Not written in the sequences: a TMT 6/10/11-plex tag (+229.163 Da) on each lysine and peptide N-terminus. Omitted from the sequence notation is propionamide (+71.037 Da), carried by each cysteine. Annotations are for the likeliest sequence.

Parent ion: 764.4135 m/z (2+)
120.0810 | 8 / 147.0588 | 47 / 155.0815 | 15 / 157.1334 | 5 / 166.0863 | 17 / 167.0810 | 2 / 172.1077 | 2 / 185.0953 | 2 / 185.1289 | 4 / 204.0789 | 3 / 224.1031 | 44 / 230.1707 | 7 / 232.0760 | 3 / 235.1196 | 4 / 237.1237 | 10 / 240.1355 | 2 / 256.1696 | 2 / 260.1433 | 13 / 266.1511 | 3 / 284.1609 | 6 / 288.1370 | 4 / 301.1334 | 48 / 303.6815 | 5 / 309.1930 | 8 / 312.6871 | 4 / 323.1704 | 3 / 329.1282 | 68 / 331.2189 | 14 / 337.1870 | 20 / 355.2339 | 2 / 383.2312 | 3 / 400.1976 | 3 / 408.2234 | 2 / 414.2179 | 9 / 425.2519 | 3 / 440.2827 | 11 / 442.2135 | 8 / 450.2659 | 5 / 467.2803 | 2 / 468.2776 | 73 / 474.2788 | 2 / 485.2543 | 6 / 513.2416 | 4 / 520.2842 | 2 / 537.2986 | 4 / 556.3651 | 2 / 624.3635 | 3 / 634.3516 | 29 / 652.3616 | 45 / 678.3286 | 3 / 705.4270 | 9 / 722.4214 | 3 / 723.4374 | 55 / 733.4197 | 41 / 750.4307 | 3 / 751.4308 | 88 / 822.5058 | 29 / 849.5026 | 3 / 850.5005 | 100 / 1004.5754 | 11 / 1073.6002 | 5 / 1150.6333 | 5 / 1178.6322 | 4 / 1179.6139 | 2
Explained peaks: 166.0863 -> y1 +F, 237.1237 -> y2 +A, 678.3286 -> y6, 331.2189 -> b1 +T, 468.2776 -> b2 +H, 652.3616 -> b4 +PS, 751.4308 -> b5 +V, 850.5005 -> b6 +V, 474.2788 -> b7 2+ +P, 1004.5754 -> b8 +G, 450.2659 -> b2-H2O, 634.3516 -> b4-H2O, 733.4197 -> b5-H2O, 440.2827 -> a2, 624.3635 -> a4, 723.4374 -> a5, 822.5058 -> a6, 155.0815 -> int(PG), 157.1334 -> int(IA-CO), 185.1289 -> int(IA), 204.0789 -> int(GC-CO), 232.0760 -> int(GC), 235.1196 -> int(HP), 260.1433 -> int(CI-CO), 266.1511 -> int(PSV-H2O), 284.1609 -> int(PSV), 288.1370 -> int(CI), 329.1282 -> int(PGC), 383.2312 -> int(PSVV), 442.2135 -> int(PGCI), 120.0810 -> F immonium, 230.1707 -> cleaved tag
Peptide matches:
- THPSVVPGCIAF - 0.99
Mods: only the fixed ones; Chemical formula: C67[13C]4H111N16[15N]O18S; Precursor mass error: +0.4 ppm; Backbone bonds with an ion: 9 of 11; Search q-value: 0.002; Protein: Vesicle-fusing ATPase (Nsf, P46460); Organism: Mus musculus; Cleavage: one end was not made by the enzyme

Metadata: The sample comes from Mus musculus. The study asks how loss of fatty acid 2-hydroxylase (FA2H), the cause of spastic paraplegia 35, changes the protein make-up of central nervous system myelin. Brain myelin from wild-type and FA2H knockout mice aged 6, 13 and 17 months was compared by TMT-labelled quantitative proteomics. Peptides were produced with trypsin as the protease. Instrument used: LTQ Orbitrap Velos. Fragment m/z values are singly charged equivalents where a charge could be assigned, and as recorded otherwise.